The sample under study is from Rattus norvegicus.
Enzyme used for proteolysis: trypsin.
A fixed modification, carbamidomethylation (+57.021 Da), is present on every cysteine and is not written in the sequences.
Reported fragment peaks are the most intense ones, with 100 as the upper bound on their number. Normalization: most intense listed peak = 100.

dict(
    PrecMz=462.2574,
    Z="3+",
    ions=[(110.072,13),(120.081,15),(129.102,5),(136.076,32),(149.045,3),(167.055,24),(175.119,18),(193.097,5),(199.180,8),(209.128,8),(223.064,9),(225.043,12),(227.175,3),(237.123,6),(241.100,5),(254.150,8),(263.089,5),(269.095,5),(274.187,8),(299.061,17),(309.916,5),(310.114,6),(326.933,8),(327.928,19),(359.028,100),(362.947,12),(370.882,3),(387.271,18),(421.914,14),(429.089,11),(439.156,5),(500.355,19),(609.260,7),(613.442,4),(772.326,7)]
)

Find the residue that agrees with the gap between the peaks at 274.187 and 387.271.
The gap amounts to 113.084; the matching residue is leucine or isoleucine (L/I) at residue mass 113.084.

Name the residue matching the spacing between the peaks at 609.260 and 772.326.
Gap: 163.066 | Match: tyrosine (Y) | Residue mass: 163.063

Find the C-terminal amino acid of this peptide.
Arginine, written R.

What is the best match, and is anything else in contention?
{"GDHEIGYLLLVR": 0.99}

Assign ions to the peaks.
175.119: y1 | 274.187: y2 | 387.271: y3 | 500.355: y4 | 613.442: y5 | 310.114: b3 | 439.156: b4 | 609.260: b6 | 772.326: b7 | 110.072: H immonium | 136.076: Y immonium

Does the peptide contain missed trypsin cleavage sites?
Zero.